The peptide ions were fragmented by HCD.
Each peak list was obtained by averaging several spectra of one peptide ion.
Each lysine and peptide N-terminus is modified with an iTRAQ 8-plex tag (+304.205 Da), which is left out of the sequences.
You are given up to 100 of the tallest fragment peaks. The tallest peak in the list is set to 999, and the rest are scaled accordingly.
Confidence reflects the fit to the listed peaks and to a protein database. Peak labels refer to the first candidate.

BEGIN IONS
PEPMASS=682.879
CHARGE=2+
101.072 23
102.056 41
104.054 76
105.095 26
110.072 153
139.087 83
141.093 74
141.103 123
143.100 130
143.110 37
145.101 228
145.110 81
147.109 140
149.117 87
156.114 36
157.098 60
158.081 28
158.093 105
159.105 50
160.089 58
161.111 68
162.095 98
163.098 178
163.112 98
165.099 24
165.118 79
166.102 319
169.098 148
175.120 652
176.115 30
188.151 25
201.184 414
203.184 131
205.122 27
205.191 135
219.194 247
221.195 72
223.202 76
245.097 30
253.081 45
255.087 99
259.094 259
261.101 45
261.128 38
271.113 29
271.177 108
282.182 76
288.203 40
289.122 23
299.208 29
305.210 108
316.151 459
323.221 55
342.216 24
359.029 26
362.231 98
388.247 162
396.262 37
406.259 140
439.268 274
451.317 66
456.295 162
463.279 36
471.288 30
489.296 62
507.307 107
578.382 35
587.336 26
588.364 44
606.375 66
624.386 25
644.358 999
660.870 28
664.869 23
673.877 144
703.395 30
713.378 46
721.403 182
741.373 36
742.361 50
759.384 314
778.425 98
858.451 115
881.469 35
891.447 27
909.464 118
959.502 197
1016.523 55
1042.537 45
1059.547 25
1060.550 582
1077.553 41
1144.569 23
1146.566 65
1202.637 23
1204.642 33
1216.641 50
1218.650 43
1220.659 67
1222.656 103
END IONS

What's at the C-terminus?
Arginine, written R.

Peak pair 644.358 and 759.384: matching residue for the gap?
Measured gap 115.026 versus residue mass 115.027: a match to asparagine (N) with deamidation.

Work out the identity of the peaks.
644.358 (y6) | 175.120 (y1) | 1060.550 (b8-NH3) | 316.151 (int TVN(deam)) | 759.384 (y7) | 439.268 (y4-NH3) | 959.502 (y9) | 721.403 (b4) | 456.295 (y4) | 169.098 (int PA) | 673.877 (precursor-H2O^2+) | 406.259 (b1) | 141.103 (int PA-CO) | 909.464 (b6) | 858.451 (y8) | 305.210 (intact tag) | 271.177 (y2-NH3) | 507.307 (b2) | 158.093 (y1-NH3) | 778.425 (b5) | 104.054 (imm. M) | 282.182 (int PAL) | 606.375 (b3) | 489.296 (b2-H2O) | 742.361 (y7-NH3) | 588.364 (b3-H2O) | 1077.553 (b8) | 288.203 (y2) | 881.469 (a6) | 578.382 (a3) | 703.395 (b4-H2O) | 891.447 (b6-H2O) | 587.336 (y5) | 1059.547 (b8-H2O) | 342.216 (y3-NH3)

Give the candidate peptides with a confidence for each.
{"TTVN(deam)GMPALR": "99%"}

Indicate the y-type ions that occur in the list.
y1, y2, y4, y5, y6, y7, y8 and y9.